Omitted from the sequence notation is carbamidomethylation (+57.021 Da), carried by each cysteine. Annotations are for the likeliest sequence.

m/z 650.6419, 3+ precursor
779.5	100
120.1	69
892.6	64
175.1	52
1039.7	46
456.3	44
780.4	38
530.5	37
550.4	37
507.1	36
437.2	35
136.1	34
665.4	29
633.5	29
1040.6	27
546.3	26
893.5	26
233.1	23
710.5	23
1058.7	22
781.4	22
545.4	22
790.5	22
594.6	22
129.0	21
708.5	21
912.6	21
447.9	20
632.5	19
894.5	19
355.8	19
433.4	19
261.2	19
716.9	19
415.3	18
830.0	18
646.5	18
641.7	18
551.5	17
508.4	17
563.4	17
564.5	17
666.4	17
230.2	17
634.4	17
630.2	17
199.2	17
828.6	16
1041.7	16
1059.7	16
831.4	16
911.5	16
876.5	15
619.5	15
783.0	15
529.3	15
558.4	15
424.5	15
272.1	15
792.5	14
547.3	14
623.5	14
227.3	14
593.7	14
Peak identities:
175.1: y1
437.2: y3
550.4: y4
665.4: y5
779.5: y6
892.6: y7
1039.7: y8
563.4: b5
710.5: b6
355.8: b6 2+
456.3: b8 2+
1058.7: b9
199.2: b2-NH3
545.4: b5-H2O
911.5: b8 or y15 2+
120.1: immonium F
551.5: y4 M+1
780.4: y6 M+1
1040.6: y8 M+1
1059.7: b9 M+1
Ranked matches:
1) KSM(ox)SIM(ox)NSFINDIFDR: secure
Modifications: oxidation on M3 and oxidation on M6; Elemental formula: C83H132N22O28S2; Mass error: +0.8 ppm; Matched intensity: 45%; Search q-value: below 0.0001; Organism: Toxoplasma gondii; Observed mass: 1948.904 Da; Order not fixed by the main ion series: K1-I5, N7-S8, F14-D15

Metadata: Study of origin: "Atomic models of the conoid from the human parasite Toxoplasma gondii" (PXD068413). Sample source (organism): Toxoplasma gondii. Protein cleavage by trypsin. Data acquired on Orbitrap Eclipse. MS2 resolution: low (0.5 m/z tolerance).